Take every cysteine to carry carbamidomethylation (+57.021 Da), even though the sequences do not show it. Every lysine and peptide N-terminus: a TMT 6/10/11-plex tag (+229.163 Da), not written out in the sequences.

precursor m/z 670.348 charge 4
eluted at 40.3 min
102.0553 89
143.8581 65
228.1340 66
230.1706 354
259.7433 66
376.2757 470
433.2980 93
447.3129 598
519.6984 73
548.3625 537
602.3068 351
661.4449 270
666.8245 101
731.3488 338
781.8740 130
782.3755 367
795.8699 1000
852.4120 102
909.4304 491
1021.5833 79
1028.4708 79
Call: ETTERLEDEEEINAELTAK, 99%
Monoisotopic mass: 2677.3700 Da
Share of listed intensity explained: 83%
Peaks accounted for: 102.0553 [imm. E] | 228.1340 [int IN] | 230.1706 [whole tag] | 376.2757 [y1] | 447.3129 [y2] | 548.3625 [y3] | 602.3068 [b8(2+)] | 661.4449 [y4] | 666.8245 [b9(2+)] | 731.3488 [b10(2+)] | 795.8699 [b11(2+)] | 852.4120 [b12(2+)] | 909.4304 [b13(2+)]

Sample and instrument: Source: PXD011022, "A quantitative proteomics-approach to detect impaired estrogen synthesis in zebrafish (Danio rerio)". Biological source: Danio rerio. The sample: material: liver; time: 21 days exposure. Proteolytic enzyme: trypsin. Measurements were performed with Q Exactive as the instrument.